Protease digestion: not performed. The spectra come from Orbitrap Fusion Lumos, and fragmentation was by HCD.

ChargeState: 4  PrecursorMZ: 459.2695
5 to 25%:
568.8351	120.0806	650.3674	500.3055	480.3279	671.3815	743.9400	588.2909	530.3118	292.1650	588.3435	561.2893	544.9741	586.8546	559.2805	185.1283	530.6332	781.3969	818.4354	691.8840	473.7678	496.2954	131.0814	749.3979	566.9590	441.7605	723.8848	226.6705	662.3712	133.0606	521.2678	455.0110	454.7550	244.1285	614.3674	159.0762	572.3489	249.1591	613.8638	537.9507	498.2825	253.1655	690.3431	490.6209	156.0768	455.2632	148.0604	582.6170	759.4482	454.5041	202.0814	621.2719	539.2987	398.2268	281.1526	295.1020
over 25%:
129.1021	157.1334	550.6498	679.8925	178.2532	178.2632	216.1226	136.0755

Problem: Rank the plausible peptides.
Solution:
1. ALYKWLLKKEGKDKN (almost certain, 99%)

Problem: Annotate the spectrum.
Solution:
131.08 y2++
133.06 y1
136.08 imm Y
157.13 a2
185.13 b2
244.13 y2-NH3
281.15 y5++
292.17 YK internal
455.01 precursor-NH3++++
455.26 precursor-NH3++++ isotope
473.77 y8++
496.30 y12+++
500.31 b8-NH3++
530.31 y9++
550.65 y13+++
586.85 y10++
588.34 y14+++
662.37 b5
671.38 y11-NH3++
679.89 y11++
690.34 y6
743.94 y12++
818.44 y7

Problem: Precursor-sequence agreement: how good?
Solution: Against the calculated m/z of 459.2701, the error is -1.3 ppm.

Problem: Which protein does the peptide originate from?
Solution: Nuclear receptor coactivator 4 (NCOA4, Q13772), residues 426 to 440.